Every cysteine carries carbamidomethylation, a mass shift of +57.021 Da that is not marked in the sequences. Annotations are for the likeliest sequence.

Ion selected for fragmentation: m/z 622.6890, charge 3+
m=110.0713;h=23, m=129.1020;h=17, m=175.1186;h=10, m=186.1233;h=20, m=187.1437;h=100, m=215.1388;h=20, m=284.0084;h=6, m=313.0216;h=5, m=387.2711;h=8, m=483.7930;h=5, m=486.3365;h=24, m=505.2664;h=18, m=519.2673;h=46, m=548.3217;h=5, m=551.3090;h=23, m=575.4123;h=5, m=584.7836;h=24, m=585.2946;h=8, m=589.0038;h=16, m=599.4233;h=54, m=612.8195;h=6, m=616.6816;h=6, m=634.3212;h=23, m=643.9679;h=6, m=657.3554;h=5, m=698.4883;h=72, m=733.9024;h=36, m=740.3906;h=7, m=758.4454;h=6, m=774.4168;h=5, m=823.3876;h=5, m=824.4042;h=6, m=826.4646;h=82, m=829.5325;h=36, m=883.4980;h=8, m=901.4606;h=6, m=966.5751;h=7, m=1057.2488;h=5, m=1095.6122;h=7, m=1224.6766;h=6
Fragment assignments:
187.1437: a2
826.4646: y14++
698.4883: y6
599.4233: y5
519.2673: b9++
733.9024: y12++
829.5325: y7
584.7836: b10++
486.3365: y4
110.0713: immonium H
551.3090: y14+++
634.3212: b11++
186.1233: int GK
215.1388: b2
589.0038: y15+++
175.1186: y1
387.2711: y3
740.3906: b13++
616.6816: parent-H2O+++
1224.6766: y10
483.7930: y8++
548.3217: y9++
Matches: {"TLGKLEEEHMVIVIVR": "99%"}
Modified residues: none
Elemental formula: C83H144N22O24S
Calculated mass: 1865.0445 Da
Precursor error: +0.4 ppm
Matched intensity: 83%
Bonds covered: 12 of 15
Taxon: Homo sapiens
Observed mass: 1865.045 Da

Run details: The sample analysed here came from Homo sapiens. Proteins were digested with trypsin. MS2 fragmentation method: HCD.